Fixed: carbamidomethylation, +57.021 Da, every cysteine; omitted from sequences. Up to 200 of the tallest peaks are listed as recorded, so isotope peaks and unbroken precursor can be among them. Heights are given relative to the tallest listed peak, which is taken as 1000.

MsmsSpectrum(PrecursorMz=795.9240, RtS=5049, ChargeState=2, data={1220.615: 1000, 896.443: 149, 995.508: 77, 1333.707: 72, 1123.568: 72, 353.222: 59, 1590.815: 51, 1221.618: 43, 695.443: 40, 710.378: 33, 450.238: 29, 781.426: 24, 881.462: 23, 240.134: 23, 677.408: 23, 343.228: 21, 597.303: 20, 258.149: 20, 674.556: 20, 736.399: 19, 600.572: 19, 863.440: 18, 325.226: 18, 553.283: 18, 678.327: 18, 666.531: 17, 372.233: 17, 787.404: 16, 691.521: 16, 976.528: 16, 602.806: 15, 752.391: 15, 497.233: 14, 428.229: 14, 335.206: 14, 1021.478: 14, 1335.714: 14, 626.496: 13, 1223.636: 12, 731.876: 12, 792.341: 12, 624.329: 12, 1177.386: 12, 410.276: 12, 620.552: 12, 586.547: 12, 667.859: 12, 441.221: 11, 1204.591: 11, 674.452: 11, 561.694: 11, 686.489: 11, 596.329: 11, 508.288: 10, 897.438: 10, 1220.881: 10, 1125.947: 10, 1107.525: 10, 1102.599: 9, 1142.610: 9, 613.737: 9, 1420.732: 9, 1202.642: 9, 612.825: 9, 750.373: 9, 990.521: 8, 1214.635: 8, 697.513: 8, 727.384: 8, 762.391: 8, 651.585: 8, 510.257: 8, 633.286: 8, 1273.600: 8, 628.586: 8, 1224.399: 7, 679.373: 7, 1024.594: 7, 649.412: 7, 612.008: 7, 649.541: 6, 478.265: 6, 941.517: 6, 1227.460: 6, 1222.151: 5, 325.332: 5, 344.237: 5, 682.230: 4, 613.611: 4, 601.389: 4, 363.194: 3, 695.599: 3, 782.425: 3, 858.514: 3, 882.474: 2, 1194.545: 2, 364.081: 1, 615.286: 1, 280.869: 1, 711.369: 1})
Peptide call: GLSIPQVDAIFSSTR
Posterior probability: 99%
Competing matches: none close
PTMs: none
Elemental formula: C70H115N19O23
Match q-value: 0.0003
Residues the ladder does not order: G1-L2, S13-R15
Ions assigned: 363.194 [y3+], 450.238 [y4+], 597.303 [y5+], 710.378 [y6+], 781.426 [y7+], 896.443 [y8+], 995.508 [y9+], 1123.568 [y10+], 1220.615 [y11+], 1333.707 [y12+], 1420.732 [y13+], 258.149 [b3+], 596.329 [b6+], 881.462 [b9+], 553.283 [y10-H2O++], 240.134 [b3-H2O+], 353.222 [b4-H2O+], 677.408 [b7-H2O+], 976.528 [b10-H2O+], 787.404 [prec-NH3++], 624.329 [internal PQVDAI], 782.425 [y7+ isotope], 1221.618 [y11+ isotope]

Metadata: The protein sample was treated with trypsin for digestion. Spectra were acquired on timsTOF Pro.